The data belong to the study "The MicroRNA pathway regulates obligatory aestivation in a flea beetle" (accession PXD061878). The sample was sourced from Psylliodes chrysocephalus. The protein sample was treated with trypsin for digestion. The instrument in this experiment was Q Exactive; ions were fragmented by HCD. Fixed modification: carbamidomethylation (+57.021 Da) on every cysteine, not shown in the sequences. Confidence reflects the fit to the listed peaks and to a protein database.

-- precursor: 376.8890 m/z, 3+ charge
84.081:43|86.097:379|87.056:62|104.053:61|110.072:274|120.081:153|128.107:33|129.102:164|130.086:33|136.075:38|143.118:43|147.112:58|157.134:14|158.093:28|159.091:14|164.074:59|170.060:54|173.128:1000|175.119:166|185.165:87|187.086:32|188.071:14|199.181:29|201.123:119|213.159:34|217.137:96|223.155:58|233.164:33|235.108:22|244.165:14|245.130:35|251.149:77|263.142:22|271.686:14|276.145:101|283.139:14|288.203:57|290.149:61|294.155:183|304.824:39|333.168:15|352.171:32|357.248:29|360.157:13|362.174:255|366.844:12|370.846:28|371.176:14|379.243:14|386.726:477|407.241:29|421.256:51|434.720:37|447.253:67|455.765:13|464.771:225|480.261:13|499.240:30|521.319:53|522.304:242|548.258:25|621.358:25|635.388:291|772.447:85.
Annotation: 175.119 y_1 +R | 421.256 y_3 +FV | 522.304 y_4 +T | 635.388 y_5 +L | 772.447 y_6 +H | 386.726 y_6^2+ | 464.771 y_8^2+ +GV | 521.319 y_9^2+ +L | 201.123 b_2 +SL | 158.093 y_1-17 | 455.765 y_8-18^2+ | 173.128 a_2 | 223.155 int. HL-28 | 251.149 int. HL | 294.155 int. GVH | 407.241 int. LGVH | 86.097 immonium L/I | 110.072 immonium H | 120.081 immonium F
ID: SLGVHLTFVR
Probability: 99%
Other possibilities: none
Chemical formula: C52H85N15O13; Error: +0.0 ppm; Explained intensity: 66%; Cleavages seen: 7 of 9; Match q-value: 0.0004; Protein: Arf-GAP domain-containing protein (PSYICH_LOCUS1808, A0A9P0CFX8); Protein's organism: Psylliodes chrysocephalus; Residues the ladder does not order: G3-V4, F8-V9